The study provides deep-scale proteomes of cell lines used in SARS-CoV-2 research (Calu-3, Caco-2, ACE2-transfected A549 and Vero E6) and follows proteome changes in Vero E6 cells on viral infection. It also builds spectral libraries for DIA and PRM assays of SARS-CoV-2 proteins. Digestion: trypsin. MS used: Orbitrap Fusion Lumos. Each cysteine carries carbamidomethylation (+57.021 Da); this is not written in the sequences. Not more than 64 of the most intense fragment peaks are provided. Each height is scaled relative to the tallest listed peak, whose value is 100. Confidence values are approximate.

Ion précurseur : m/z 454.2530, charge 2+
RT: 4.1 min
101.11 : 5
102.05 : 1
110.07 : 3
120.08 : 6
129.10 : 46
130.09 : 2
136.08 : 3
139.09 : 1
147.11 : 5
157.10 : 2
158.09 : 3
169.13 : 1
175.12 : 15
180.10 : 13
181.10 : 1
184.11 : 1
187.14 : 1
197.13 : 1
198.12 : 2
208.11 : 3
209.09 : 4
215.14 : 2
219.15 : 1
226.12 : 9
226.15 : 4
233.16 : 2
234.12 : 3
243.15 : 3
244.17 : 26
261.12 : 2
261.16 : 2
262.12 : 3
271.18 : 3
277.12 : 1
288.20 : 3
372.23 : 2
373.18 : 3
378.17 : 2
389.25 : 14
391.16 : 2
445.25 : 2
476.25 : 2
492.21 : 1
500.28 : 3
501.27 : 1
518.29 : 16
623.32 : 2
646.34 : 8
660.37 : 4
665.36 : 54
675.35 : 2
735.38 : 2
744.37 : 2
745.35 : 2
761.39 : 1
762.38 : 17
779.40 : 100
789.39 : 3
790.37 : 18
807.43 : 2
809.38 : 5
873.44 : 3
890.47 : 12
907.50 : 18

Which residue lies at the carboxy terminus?
R = arginine.

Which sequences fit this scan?
KNFETLR
ID confidence: 99%

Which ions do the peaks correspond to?
779.40 y6
665.36 y5
907.50 p
762.38 y6-NH3
518.29 y4
175.12 y1
389.25 y3
226.12 b2-NH3
120.08 immonium F
101.11 a1
158.09 y1-NH3
243.15 b2
288.20 y2
500.28 y4-H2O
234.12 internal NF-CO
271.18 y2-NH3
262.12 internal NF
372.23 y3-NH3
215.14 internal TL
391.16 internal NFE
445.25 p-H2O^2
378.17 internal FET
277.12 internal FE
197.13 internal TL-H2O
492.21 internal NFET
761.39 y6-H2O
187.14 internal TL-CO
102.05 immonium E
501.27 y4-NH3

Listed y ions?
y1, y2, y3, y4, y5 and y6.

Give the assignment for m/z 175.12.
The peak at m/z 175.12 is the ion y1, which here means the last residue (R), charge 1+.

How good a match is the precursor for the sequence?
Calculated m/z: 454.2534; error: -1.0 ppm.